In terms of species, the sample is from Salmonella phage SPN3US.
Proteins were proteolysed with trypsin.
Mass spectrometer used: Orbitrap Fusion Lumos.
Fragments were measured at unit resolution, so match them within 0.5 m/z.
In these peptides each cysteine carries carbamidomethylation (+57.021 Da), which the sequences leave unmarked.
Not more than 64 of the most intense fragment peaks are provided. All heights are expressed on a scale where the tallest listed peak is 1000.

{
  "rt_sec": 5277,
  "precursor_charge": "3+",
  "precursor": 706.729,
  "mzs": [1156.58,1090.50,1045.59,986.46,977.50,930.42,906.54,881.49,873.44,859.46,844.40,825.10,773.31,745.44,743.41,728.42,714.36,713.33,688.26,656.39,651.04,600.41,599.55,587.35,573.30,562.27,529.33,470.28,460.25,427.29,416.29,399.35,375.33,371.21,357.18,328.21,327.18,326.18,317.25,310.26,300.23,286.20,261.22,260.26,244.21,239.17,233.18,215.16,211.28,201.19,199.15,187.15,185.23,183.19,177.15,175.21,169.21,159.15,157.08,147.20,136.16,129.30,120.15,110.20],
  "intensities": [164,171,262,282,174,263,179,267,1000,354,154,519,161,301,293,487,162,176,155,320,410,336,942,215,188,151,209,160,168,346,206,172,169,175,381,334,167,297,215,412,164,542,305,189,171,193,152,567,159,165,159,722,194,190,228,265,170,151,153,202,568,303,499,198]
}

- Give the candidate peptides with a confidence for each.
  DVAALYANPLLAHLPAVQNK [very strong]

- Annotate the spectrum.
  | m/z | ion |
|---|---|
| 110.20 | Imm-H |
| 136.16 | Imm-Y |
| 147.20 | y_1 |
| 187.15 | a_2 |
| 215.16 | b_2 |
| 244.21 | y_2-NH3 |
| 261.22 | y_2 |
| 286.20 | b_3 |
| 357.18 | b_4 |
| 371.21 | y_3-H2O |
| 470.28 | b_5 |
| 651.04 | y_12++ |
| 656.39 | y_6 |
| 743.41 | y_14++ |
| 825.10 | y_15++ |
| 881.49 | y_16++ |
| 906.54 | y_8 |
| 977.50 | y_9 or b_19-H2O++ |
| 986.46 | b_19++ |

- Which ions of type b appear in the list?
  b2, b3, b4, b5 and b19.

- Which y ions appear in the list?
  y1, y2, y6, y8, y12, y14, y15 and y16.

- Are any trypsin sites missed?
  Missed cleavages: none.

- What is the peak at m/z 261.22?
  The signal at m/z 261.22 is annotated y_2: the last 2 residues (NK), charge 1+.